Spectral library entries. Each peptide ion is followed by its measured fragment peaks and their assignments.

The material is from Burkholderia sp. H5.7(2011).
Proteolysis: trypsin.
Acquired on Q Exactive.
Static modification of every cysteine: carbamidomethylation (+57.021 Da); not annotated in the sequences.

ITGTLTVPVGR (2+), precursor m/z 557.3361
84.045 9
84.081 10
86.097 100 imm. L/I
101.071 4
110.071 3
113.071 2
120.081 2
129.102 11
131.546 2
136.076 4
141.103 4
142.123 16
152.106 2
157.133 4
159.078 2 internal-TG
160.043 4
169.097 8
169.133 4
171.112 4
173.128 3
175.119 10 y(1)
187.107 2
187.144 45 a(2)
197.129 8 b(2)-H2O
207.893 15
215.139 26 b(2)
230.117 2
242.113 11 internal-TGT-H2O
254.150 11 b(3)-H2O
260.124 7 internal-TGT
296.200 3
303.681 4
327.203 3
355.197 16 b(4)-H2O
373.207 4 b(4)
411.234 9 y(4)-NH3
412.752 3 y(8)-H2O²⁺
428.261 60 y(4)
438.232 3
454.266 3
492.298 2
527.330 19 y(5)
537.302 3
555.317 3
628.378 70 y(6)
731.448 3
741.465 29 y(7)
842.504 10 y(8)
881.518 3 y(9)-H2O
882.513 3
899.531 63 y(9)
983.568 3
1000.579 21 y(10)
Est. probability: 99%

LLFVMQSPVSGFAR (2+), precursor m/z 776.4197
110.071 1
120.080 37 imm. F
129.102 4
136.076 2
149.074 2
157.132 1
169.134 2
175.119 11 y(1)
199.180 43 a(2)
203.121 2 internal-VM-CO
216.097 2 internal-QS
219.148 27 internal-FV-CO
227.174 85 b(2)
231.115 2 internal-VM
233.164 2 internal-LF-CO
242.148 2
246.154 5 y(2)
247.143 20 internal-FV
260.105 12 internal-MQ
261.159 9 internal-LF
303.648 3
303.688 4
329.221 11
344.194 2
347.136 7 internal-MQS
358.213 4
359.170 5
360.226 14 internal-LFV
367.200 2 y(7)²⁺
373.187 1
374.242 64 b(3)
378.182 5 internal-FVM
395.207 2
412.257 2
445.313 12 a(4)
446.254 1
450.245 6 y(4)
460.251 1
463.275 1
473.310 12 b(4)
477.289 1
491.264 5 internal-LFVM
505.281 2
506.242 2 internal-FVMQ
531.757 2 y(10)-NH3²⁺
537.277 12 y(5)
604.353 3 b(5)
636.336 2
716.367 4 y(7)-NH3
733.395 79 y(7)
802.418 2 b(7)-NH3
803.399 1 y(8)-NH3
804.391 2
820.427 85 y(8)
930.479 9 y(9)-H2O
931.463 16 y(9)-NH3
948.486 67 y(9)
1044.475 4
1062.494 5 y(10)-NH3
1079.526 100 y(10)
1161.569 3 y(11)-NH3
1178.594 40 y(11)
1325.663 21 y(12)
1439.781 2
Est. probability: 99%

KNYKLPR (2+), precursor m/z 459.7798
70.066 20 imm. P
72.082 15
74.061 13
84.045 11
84.081 100 imm. K-NH3
86.097 77 imm. L/I
101.072 6
101.108 6 a(1)
110.072 9
112.088 2 imm. R-NH3
115.088 6
120.082 3
129.103 73
129.113 3 imm. R
130.087 7
136.076 9 imm. Y
143.083 2
143.118 10
147.113 12
169.098 3
173.129 9
175.119 24 y(1)
187.144 17
207.955 6
207.979 3
209.094 5
226.119 11 b(2)-NH3
232.114 5
243.147 6 b(2)
244.168 7
250.120 6
255.145 4 y(2)-NH3
258.145 13
272.172 12 y(2)
303.679 5
312.686 6
385.257 12 y(3)
387.218 3 y(6)-NH3²⁺
395.227 6
395.731 15 y(6)²⁺
418.206 3
431.286 6
442.758 3
451.269 23 precursor-NH3²⁺
489.242 10
513.350 18 y(4)
559.283 3
587.293 5
590.289 24
643.319 4
658.341 4
659.357 7
661.326 26
664.375 7
673.429 3
676.416 40 y(5)
703.364 5
704.341 7
717.364 5
718.385 5
773.433 6 y(6)-NH3
790.459 44 y(6)
801.430 9
845.434 3
Est. probability: 99%

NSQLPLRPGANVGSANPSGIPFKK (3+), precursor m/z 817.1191
174.088 7 a(2)
202.083 7 b(2)
214.155 4 internal-QL-CO
216.098 6 internal-SQ
217.134 3 internal-PF-CO
242.150 3 internal-QL
245.129 5 internal-PF
249.160 4
275.208 6 y(2)
277.155 6
295.104 3
312.130 12 b(3)-H2O
313.112 7 b(3)-NH3
330.141 46 b(3)
367.245 4 internal-PLR
373.224 13 internal-PFK
425.214 3 b(4)-H2O
426.198 3 b(4)-NH3
437.264 7 y(8)²⁺
443.226 14 b(4)
519.330 41 y(4)
630.348 14
679.875 4
689.443 4 y(6)
706.400 6
776.469 5 y(7)
805.472 5
809.469 7 b(7)
862.513 8
863.500 3
873.522 25 y(8)
899.495 3
931.515 5
940.518 3
987.562 8 y(9)
995.560 10 y(20)-NH3²⁺
996.052 20
1004.065 27 y(20)²⁺
1004.564 100
1052.593 6
1058.611 4 y(10)
1060.608 5 y(21)²⁺
1061.106 29
1109.626 6
1116.631 4
1125.141 8
1134.615 7
1135.604 6
1145.633 3 y(11)
1146.630 3 y(11) iso1
1148.616 4 b(11)
1173.652 4
1202.653 10 y(12)
1203.660 11 y(12) iso1
1248.696 4
1259.685 10
1274.658 3
1460.797 3
1461.799 3
1463.779 3
1488.804 6
1489.795 11
1490.779 4
1577.823 3
Est. probability: 99%

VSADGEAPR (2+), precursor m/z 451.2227
70.066 27 imm. P
72.082 100 imm. V
74.061 17
84.045 7 imm. E-H2O
84.081 60
86.097 25
88.040 4 imm. D
98.097 11
101.071 7
101.108 3
110.072 14
115.087 7
127.087 3
129.103 48
130.086 7
131.082 9 internal-SA-CO
141.102 8
143.081 6
143.118 18
147.113 11
157.133 3
159.077 12 internal-SA
159.113 25 a(2)
161.129 10
169.097 17 b(2)-H2O
175.119 26 y(1)
183.112 6
187.108 21 b(2)
200.103 3
209.286 6
218.150 3
240.134 8 b(3)-H2O
246.157 15
255.145 6 y(2)-NH3
272.171 3 y(2)
343.209 13 y(3)
359.193 3
375.589 3
421.721 9
422.958 25
426.626 8
429.304 7
431.619 6
436.975 32
437.303 29
442.749 7
473.307 3
527.358 3
529.273 37 y(5)
534.362 7
562.877 9
583.901 9
584.387 5
603.308 7
605.385 3
616.307 3
644.299 31 y(6)
702.374 12
715.338 36 y(7)
716.330 7
773.422 11
774.412 3
784.362 3 y(8)-H2O
802.371 31 y(8)
Est. probability: 99%